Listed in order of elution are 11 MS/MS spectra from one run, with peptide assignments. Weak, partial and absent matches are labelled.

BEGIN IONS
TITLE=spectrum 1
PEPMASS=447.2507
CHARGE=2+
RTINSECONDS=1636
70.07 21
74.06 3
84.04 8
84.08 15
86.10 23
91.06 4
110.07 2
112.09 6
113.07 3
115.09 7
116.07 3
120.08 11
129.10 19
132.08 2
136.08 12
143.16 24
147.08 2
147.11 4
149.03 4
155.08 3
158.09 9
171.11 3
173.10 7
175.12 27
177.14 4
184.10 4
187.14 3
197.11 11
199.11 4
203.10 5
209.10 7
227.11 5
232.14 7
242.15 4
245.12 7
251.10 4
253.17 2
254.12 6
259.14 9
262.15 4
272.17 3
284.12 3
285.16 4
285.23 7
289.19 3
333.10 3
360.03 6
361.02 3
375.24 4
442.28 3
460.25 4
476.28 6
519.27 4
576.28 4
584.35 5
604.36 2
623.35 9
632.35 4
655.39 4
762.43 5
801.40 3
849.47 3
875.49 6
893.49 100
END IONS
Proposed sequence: NTFRLSR, 35%
Precursor neutral mass: 892.487 Da
Ion assignments:
175.12  y1+
262.15  y2+
375.24  y3+
519.27  b4+
632.35  b5+
158.09  y1-NH3+
245.12  y2-NH3+
762.43  y6-NH3+
604.36  a5+
893.49  precursor+
74.06  immonium T
86.10  immonium L/I
112.09  immonium R-NH3
120.08  immonium F

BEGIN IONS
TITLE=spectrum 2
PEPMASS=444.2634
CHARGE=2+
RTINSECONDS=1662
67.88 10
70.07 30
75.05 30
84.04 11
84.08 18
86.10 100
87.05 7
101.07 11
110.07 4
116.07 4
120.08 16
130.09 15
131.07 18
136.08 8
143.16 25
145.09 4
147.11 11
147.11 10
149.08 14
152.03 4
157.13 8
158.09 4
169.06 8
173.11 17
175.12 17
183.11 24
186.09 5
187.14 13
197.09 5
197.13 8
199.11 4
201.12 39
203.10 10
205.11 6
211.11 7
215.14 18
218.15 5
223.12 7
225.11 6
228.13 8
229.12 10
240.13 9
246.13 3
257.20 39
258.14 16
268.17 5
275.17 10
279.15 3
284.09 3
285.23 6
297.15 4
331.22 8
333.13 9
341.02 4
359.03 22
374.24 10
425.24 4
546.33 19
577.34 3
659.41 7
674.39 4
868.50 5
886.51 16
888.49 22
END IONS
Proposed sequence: EVITAVQK, 75%
Precursor neutral mass: 886.512 Da
Ion assignments:
147.11  y1+
275.17  y2+
374.24  y3+
546.33  y5+
659.41  y6+
229.12  b2+
130.09  y1-NH3+
258.14  y2-NH3+
211.11  b2-H2O+
425.24  b4-H2O+
201.12  a2+
84.04  immonium E-H2O
84.08  immonium K-NH3
86.10  immonium L/I

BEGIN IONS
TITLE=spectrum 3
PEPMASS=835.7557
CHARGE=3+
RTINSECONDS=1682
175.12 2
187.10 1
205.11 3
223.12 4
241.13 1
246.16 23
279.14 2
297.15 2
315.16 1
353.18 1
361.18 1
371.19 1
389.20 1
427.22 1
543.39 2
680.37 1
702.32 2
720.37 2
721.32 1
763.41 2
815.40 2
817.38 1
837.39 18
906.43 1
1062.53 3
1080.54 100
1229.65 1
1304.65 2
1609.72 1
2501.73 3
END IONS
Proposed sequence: none found
Precursor neutral mass: 2504.245 Da

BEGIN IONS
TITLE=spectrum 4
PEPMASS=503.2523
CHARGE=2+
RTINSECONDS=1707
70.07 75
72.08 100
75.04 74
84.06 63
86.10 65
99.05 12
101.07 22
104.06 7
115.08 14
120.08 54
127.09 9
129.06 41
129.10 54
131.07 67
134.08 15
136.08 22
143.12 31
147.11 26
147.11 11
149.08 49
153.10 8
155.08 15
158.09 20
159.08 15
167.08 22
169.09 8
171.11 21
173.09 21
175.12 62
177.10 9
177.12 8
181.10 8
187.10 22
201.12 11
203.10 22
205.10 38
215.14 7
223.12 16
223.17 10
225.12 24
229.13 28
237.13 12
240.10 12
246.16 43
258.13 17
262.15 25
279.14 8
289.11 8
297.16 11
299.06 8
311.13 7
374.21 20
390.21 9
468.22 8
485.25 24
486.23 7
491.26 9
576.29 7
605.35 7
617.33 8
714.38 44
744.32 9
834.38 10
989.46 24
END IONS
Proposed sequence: FGSPGEGNLK, 65%
Precursor neutral mass: 1004.490 Da
Ion assignments:
147.11  y1+
617.33  y6+
714.38  y7+
205.10  b2+
129.10  y1-H2O+
177.10  a2+
70.07  immonium P
86.10  immonium L/I
120.08  immonium F

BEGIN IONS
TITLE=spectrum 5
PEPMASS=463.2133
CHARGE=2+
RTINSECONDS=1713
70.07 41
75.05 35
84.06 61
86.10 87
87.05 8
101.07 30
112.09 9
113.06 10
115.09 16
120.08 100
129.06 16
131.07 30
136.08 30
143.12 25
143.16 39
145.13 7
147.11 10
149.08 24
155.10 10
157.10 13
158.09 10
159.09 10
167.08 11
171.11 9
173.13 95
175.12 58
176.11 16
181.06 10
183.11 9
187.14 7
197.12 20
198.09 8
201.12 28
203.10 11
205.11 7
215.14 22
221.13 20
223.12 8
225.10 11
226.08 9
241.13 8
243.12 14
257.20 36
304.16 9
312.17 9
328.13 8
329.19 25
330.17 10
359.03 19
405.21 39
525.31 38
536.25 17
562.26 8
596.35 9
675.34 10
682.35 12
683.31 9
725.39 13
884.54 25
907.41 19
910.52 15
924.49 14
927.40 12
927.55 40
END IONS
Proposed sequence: QNFMTER, 90%
Precursor error: -0.3 ppm | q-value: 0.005 | Precursor neutral mass: 924.412 Da | Order not shown by the fragments: Q1-N2
Ion assignments:
175.12  y1+
304.16  y2+
405.21  y3+
536.25  y4+
683.31  y5+
158.09  y1-NH3+
225.10  b2-H2O+
226.08  b2-NH3+
101.07  a1+
112.09  immonium R-NH3
120.08  immonium F

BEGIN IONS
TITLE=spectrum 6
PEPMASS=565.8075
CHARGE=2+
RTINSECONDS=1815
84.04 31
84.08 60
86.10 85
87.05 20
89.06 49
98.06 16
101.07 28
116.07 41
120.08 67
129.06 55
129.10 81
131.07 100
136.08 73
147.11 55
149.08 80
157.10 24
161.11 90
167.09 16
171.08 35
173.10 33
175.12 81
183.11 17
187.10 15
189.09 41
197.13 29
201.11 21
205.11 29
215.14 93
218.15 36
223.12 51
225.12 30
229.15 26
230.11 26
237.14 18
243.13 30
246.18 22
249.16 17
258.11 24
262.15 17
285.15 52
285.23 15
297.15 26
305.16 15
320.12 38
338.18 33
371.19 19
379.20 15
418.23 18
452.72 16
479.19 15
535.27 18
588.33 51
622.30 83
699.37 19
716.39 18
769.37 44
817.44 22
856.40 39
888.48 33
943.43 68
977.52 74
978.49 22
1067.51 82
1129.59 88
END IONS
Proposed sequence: ELATQVAAEAK, 95%
Precursor error: +2.2 ppm | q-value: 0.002 | Precursor neutral mass: 1129.600 Da | Order not shown by the fragments: E1-L2, V6-A7, A8-E9, A10-K11
Ion assignments:
218.15  y2+
418.23  y4+
588.33  y6+
716.39  y7+
817.44  y8+
888.48  y9+
243.13  b2+
129.10  y1-H2O+
699.37  y7-NH3+
215.14  a2+
84.04  immonium E-H2O
84.08  immonium K-NH3
86.10  immonium L/I
Likely interfering peptide: STSSFSC(cam)LSR (2+, m/z 566.26): y1+ 175.12, b2+ 189.09, y2+ 262.15, y4+ 535.27, y5+ 622.30, y6+ 769.37, y7+ 856.40, y8+ 943.43

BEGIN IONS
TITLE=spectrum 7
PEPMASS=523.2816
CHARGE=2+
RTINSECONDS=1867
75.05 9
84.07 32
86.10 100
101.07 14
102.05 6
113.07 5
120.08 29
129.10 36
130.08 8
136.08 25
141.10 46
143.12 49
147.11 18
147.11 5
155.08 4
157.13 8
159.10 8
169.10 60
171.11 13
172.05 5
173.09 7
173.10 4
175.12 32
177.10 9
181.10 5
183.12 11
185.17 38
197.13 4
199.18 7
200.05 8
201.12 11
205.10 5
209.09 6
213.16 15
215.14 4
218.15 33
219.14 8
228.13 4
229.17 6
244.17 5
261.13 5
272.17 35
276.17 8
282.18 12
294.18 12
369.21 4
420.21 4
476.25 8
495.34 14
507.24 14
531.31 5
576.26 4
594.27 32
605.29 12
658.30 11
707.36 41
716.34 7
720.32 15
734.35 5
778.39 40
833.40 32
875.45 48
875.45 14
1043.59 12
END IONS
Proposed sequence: GIPALSSSDAK, 99%
Precursor error: +3.4 ppm | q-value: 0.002 | Precursor neutral mass: 1044.549 Da | Order not shown by the fragments: G1-I2, S8-D9
Ion assignments:
147.11  y1+
218.15  y2+
420.21  y4+
507.24  y5+
594.27  y6+
707.36  y7+
778.39  y8+
875.45  y9+
171.11  b2+
129.10  y1-H2O+
130.08  y1-NH3+
201.12  y2-NH3+
576.26  y6-H2O+
143.12  a2+
282.18  internal IPA
369.21  internal PALS
86.10  immonium L/I

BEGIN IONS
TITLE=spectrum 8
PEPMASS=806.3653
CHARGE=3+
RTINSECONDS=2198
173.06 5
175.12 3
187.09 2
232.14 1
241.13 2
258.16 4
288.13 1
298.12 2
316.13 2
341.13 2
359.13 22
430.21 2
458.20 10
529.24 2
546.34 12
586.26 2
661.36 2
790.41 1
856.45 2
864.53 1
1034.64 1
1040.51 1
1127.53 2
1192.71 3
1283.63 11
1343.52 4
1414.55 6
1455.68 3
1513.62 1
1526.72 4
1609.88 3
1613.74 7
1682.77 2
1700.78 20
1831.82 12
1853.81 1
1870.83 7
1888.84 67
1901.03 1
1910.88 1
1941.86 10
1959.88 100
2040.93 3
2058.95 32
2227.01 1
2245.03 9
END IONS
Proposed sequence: unidentified
Precursor neutral mass: 2416.074 Da

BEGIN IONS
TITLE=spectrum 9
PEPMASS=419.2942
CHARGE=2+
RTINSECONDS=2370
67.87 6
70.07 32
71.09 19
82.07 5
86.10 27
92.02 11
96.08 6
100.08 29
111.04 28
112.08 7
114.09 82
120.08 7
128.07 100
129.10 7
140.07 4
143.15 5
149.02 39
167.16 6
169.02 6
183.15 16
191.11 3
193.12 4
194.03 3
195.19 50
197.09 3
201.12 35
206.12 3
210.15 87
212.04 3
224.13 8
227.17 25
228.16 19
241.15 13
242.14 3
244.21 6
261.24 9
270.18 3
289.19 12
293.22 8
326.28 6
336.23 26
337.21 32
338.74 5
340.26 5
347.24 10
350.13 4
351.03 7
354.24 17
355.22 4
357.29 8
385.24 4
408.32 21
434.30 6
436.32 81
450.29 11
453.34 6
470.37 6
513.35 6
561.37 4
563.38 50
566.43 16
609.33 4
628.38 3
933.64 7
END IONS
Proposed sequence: none found
Precursor neutral mass: 836.574 Da

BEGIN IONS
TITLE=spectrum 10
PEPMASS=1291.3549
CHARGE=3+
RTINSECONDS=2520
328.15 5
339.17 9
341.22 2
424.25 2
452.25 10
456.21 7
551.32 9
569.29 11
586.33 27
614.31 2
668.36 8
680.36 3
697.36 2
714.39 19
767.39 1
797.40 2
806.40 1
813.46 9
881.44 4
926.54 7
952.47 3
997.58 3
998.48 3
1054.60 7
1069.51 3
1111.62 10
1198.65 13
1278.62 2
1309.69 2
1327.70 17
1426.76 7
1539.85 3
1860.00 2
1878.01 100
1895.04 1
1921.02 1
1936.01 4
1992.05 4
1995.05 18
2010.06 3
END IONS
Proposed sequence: unassigned
Precursor neutral mass: 3871.043 Da

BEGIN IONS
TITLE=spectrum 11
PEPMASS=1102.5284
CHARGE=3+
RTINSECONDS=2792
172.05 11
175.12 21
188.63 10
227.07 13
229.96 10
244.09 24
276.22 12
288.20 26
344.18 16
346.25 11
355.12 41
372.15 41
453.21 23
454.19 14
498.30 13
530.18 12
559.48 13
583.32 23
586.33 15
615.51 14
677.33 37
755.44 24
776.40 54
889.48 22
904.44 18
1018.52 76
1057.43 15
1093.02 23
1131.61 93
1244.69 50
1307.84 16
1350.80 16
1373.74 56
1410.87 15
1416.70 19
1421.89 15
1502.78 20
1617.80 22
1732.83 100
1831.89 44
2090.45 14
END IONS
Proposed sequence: no confident match
Precursor neutral mass: 3304.563 Da

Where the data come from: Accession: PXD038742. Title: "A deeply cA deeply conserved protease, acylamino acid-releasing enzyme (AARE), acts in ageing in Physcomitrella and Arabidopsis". The study examines the role of acylamino acid-releasing enzymes (AARE), proteases acting on oxidized proteins, in plant ageing in the moss Physcomitrella and in Arabidopsis. Proteomics here covers immunoprecipitations of Citrine-tagged PpAARE isoforms from Physcomitrella protonema to identify the tagged protein and its interaction partners, including other AARE isoforms. Conditions of this sample: organism: Physcomitrella patens. The enzyme used for digestion was trypsin. The measurements were made on Q Exactive.